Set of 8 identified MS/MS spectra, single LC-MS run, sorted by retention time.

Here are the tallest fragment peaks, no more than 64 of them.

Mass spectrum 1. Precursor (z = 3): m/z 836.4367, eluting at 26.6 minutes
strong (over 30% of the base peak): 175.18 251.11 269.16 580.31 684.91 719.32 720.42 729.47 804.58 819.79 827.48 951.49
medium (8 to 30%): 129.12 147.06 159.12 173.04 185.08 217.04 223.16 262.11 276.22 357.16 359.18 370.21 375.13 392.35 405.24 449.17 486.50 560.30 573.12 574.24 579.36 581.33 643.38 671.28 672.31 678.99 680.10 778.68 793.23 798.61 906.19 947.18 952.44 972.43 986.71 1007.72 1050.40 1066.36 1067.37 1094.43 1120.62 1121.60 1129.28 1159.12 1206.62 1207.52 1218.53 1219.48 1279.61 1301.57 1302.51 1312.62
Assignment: LHGVHQHYQGAGTAVNGTVPLTHI (99%)
PTMs: none
Observed mass: 2506.288 Da
Ions assigned: y2+ (269.16), y3+ (370.21), y5+ (580.31), y9+ (951.49), y10+ (1050.40), y13+ (1279.61), y22++ (1129.28), b2+ (251.11), b6+ (672.31), b7++ (405.24), b8+ (972.43), b10++ (579.36), b14++ (729.47), b13-H2O++ (684.91), a2+ (223.16), b12++ or b19+++ (643.38), y5+ isotope (581.33), y9+ isotope (952.44)

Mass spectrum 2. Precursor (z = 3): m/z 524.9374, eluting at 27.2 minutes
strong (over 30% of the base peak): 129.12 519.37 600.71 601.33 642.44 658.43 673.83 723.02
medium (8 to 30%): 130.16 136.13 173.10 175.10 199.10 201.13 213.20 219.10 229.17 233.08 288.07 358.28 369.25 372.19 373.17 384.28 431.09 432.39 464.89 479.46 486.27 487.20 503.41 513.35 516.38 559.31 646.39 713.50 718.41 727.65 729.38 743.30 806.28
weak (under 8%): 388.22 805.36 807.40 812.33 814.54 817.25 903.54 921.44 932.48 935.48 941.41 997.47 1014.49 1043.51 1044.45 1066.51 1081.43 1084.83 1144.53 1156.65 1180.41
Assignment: KEDWRLWQAGQR (99%)
PTMs: none
Observed mass: 1571.790 Da
Ions assigned: y1+ (175.10), y4+ (431.09), y9++ (600.71), y10++ (658.43), y11++ (723.02), b5++ (358.28), y5+ or b4+ (559.31), p-H2O+++ (519.37)

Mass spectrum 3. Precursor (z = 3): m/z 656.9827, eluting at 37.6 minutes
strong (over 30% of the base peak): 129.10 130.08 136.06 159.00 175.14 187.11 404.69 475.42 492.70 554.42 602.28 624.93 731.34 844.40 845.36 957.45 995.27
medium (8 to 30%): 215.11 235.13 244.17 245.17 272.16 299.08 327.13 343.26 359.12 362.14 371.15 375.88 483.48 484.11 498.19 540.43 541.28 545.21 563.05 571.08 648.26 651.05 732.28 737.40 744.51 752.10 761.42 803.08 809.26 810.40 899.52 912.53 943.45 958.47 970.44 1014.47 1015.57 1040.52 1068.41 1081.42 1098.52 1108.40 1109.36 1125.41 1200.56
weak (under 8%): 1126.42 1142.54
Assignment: QM(+15.99)NQHNGWLLEGQIER (90%)
PTMs: oxidation on M2
Observed mass: 1967.926 Da
Ions assigned: y1+ (175.14), y4+ (545.21), y5+ (602.28), y6+ (731.34), y7+ (844.40), y8+ (957.45), y10+ (1200.56), b9+ (1125.41), b7-NH3+ (809.26), b9-NH3+ (1108.40), b9-H2O++ (554.42), a3+ (362.14), b8-NH3++ or b8-H2O++ (498.19), p-H2O+++ (651.05), imm(W) (159.00), y6+ isotope (732.28), y7+ isotope (845.36), y8+ isotope (958.47), b9+ isotope (1126.42)

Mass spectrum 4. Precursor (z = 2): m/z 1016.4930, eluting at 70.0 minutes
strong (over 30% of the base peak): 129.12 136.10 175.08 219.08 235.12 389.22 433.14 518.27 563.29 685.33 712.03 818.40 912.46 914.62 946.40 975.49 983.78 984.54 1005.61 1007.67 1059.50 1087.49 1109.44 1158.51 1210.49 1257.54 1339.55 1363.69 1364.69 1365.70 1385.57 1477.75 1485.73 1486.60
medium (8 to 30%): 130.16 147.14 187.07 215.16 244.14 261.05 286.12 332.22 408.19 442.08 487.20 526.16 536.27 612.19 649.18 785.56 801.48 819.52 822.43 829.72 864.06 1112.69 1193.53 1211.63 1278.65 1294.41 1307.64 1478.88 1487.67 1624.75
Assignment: TLAM(+15.99)IFETYQPGTTTGER (99%)
PTMs: oxidation on M4
Observed mass: 2030.971 Da
Ions assigned: y1+ (175.08), y5+ (563.29), y8+ (818.40), y9+ (946.40), y10+ (1109.44), y11+ (1210.49), y12+ (1339.55), y13+ (1486.60), b2+ (215.16), b3+ (286.12), b4+ (433.14), b7+ (822.43), y11-NH3+ (1193.53), a2+ (187.07), a5+ (518.27), p-H2O++ (1007.67), imm(Y) (136.10), y8+ isotope (819.52), y11+ isotope (1211.63), y13+ isotope (1487.67)

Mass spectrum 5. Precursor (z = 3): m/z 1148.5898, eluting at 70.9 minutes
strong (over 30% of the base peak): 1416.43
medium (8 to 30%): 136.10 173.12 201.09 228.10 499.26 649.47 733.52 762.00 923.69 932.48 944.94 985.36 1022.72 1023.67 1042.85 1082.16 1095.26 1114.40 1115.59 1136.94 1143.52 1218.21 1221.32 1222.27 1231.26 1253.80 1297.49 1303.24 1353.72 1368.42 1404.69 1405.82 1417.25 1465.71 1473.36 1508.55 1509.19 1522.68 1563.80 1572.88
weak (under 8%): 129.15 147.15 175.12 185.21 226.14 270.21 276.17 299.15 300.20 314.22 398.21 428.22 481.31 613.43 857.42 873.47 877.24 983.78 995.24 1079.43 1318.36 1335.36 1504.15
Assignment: SLVQANPEVAMDSIVHMTQHISPTQRAEVVR (90%)
PTMs: none
Observed mass: 3442.748 Da
Ions assigned: y1+ (175.12), y7+ (857.42), y15++ (877.24), y17++ (995.24), y21++ (1218.21), y22++ (1253.80), y23++ (1303.24), y25++ (1416.43), y26++ (1473.36), y27++ (1509.19), y28++ (1572.88), y29+++ (1082.16), b2+ (201.09), b3+ (300.20), b4+ (428.22), b5+ (499.26), b6+ (613.43), y28-H2O++ (1563.80), b5-H2O+ (481.31), a2+ (173.12), y19++ or b20++ (1095.26)

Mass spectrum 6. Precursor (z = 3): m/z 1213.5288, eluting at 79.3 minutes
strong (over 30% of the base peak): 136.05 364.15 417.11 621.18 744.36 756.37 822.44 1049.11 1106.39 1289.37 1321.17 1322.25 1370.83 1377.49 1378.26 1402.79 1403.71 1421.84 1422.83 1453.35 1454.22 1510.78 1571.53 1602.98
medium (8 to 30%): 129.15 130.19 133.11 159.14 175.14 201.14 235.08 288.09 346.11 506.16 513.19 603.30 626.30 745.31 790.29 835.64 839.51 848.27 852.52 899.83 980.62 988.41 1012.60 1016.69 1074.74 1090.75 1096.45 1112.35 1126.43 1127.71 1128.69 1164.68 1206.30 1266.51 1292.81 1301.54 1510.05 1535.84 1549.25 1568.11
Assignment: EAYAADITYGTNNEYGFDYLRDNM(+15.99)AFSPEER (90%)
PTMs: oxidation on M24
Observed mass: 3637.565 Da
Ions assigned: y1+ (175.14), y9+ (1096.45), y21++ (1292.81), y22++ (1321.17), y24++ (1453.35), y25++ (1510.05), y27++ (1602.98), b2+ (201.14), b3+ (364.15), b5+ (506.16), b6+ (621.18), y4-NH3+ (513.19), b3-H2O+ (346.11), b4-H2O+ (417.11), b6-H2O+ (603.30), y7+ or b8+ (835.64), b20-H2O++ or y18++ (1127.71), y23++ or b24++ (1402.79), imm(Y) (136.05)

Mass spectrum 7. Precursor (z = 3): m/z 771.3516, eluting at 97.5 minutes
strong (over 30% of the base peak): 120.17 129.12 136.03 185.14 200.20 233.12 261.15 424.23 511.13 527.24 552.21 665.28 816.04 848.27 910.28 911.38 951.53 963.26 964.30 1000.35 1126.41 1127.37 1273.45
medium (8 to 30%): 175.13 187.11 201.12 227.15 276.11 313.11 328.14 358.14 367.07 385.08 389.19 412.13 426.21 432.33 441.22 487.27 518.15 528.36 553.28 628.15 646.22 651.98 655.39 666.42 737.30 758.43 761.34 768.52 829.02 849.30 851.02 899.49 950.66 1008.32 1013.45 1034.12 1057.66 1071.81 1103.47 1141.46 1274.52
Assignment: (-17.03)-QLAQQLNMEFYDSDQEIEK (99%)
PTMs: cyclisation to pyroglutamate on the N-terminus
Observed mass: 2311.033 Da
Ions assigned: y2+ (276.11), y3+ (389.19), y4+ (518.15), y5+ (646.22), y7+ (848.27), y8+ (963.26), y9+ (1126.41), y10+ (1273.45), b4+ (424.23), b5+ (552.21), b6+ (665.28), b8+ (910.28), y1-H2O+ (129.12), y12-H2O++ (758.43), b9-H2O++ (511.13), y10-H2O++ or y5-H2O+ (628.15), y6+ or b7-H2O+ (761.34), imm(F) (120.17), imm(Y) (136.03), b5+ isotope (553.28), b6+ isotope (666.42), y7+ isotope (849.30), b8+ isotope (911.38), y8+ isotope (964.30), y9+ isotope (1127.37), y10+ isotope (1274.52)

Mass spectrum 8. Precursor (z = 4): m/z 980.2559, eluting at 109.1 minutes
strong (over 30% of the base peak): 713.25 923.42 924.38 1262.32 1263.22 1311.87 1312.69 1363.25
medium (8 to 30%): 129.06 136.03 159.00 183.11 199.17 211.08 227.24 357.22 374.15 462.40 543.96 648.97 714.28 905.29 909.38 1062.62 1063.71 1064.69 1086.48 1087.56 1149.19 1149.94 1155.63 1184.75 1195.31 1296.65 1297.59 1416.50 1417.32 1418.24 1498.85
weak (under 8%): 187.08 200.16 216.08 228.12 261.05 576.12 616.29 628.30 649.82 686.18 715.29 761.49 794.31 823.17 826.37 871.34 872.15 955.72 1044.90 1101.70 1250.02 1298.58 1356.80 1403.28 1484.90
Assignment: ILFEVFDENRLTRDDFLGQVDVPLYPLPTENPR (90%)
PTMs: none
Observed mass: 3916.994 Da
Ions assigned: y5+ (616.29), y6+ (713.25), y6++ (357.22), y7+ (826.37), y8+ (923.42), y8++ (462.40), y9+ (1086.48), y9++ (543.96), y11+ (1296.65), y11++ (648.97), b2+ (227.24), b3+ (374.15), b17++ (1062.62), b21++ (1262.32), b22++ (1311.87), b24++ (1416.50), a2+ (199.17), imm(Y) (136.03), y6+ isotope (714.28), y8+ isotope (924.38), y9+ isotope (1087.56), y11+ isotope (1297.59)

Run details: The proteins underwent trypsin digestion. Instrument: Orbitrap Fusion, HCD. Fragment masses are of low resolution, good to about 0.5 m/z.